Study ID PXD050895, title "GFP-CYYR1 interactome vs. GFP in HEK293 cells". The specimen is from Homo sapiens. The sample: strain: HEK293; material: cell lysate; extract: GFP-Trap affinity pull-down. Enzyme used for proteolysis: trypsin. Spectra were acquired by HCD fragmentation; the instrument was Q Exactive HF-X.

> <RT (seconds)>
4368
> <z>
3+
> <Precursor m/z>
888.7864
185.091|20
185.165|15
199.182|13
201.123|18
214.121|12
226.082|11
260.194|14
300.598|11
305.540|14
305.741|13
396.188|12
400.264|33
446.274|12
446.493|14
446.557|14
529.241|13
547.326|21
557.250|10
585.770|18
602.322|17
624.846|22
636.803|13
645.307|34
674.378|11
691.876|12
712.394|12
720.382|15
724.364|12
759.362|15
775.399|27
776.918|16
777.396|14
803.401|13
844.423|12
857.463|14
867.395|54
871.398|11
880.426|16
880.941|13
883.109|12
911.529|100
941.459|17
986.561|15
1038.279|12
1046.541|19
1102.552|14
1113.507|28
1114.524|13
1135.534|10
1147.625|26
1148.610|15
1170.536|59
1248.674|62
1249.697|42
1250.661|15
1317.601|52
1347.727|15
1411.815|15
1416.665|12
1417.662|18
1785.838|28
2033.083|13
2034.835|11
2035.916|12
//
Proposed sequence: IVDRIDNDGDGFVTTEELKTWIK [90%]
PTMs: none
Chemical formula: C118H186N30O40
Backbone bonds with an ion: 10 of 22
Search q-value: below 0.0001
Source protein: Reticulocalbin-1 (RCN1, Q15293)
Position in protein: 87-109
Neutral mass: 2663.337 Da
Assigned peaks: a2 at 185.165, y2 at 260.194, y3 at 446.274, y4 at 547.326, b10 2+ at 557.250, b11 2+ at 585.770, y10 2+ at 624.846, y11 2+ at 674.378, b6 at 712.394, b14 2+ at 759.362, prec-NH3 3+ at 883.109, b8 at 941.459, b10 at 1113.507, y9 at 1147.625, b11 at 1170.536, y10 at 1248.674, b12 at 1317.601, y11 at 1347.727, b13 at 1416.665, b13 M+1 at 1417.662